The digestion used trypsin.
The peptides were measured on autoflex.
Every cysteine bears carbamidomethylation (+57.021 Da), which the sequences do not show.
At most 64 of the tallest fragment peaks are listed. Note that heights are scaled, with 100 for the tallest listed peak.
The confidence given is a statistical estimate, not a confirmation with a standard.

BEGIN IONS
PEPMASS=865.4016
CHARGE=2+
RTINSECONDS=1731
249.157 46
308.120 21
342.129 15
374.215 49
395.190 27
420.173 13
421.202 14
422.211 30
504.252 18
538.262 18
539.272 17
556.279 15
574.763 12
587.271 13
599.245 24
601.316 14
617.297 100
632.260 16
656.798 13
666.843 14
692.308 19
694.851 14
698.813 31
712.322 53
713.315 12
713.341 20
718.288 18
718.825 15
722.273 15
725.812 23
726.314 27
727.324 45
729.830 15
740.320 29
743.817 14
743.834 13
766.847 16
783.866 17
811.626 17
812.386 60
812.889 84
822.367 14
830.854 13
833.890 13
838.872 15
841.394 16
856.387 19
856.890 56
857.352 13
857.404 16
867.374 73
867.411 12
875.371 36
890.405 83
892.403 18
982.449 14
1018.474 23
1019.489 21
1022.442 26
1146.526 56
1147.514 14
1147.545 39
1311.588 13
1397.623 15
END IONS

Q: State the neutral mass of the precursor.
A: 1728.789 Da, where the mass equals 2 times (m/z − 1.00728).

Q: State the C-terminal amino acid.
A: Residue: arginine (R).

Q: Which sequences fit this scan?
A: YIGSYQQCINEAQR
Posterior probability: 99%
Alternative assignments: none in contention

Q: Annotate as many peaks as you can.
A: {"a2": 249.157, "GSY internal": 308.120, "y3": 374.215, "b4": 421.202, "y5": 617.297, "y11++": 698.813, "b6": 712.322, "y6-NH3": 713.341, "y12-NH3++": 718.825, "y12++": 727.324, "y13++": 783.866, "b7-H2O": 822.367, "prec-H2O++": 856.387, "prec-NH3++": 856.890, "y7": 890.405, "y8": 1018.474, "y9": 1146.526}

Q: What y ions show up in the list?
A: y3, y5, y7, y8, y9, y11, y12 and y13.

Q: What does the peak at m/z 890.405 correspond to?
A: m/z 890.405 represents y7, namely the last 7 residues (CINEAQR), charge 1+.

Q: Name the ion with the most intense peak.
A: At m/z 617.297: y5, corresponding to the last 5 residues (NEAQR), charge 1+.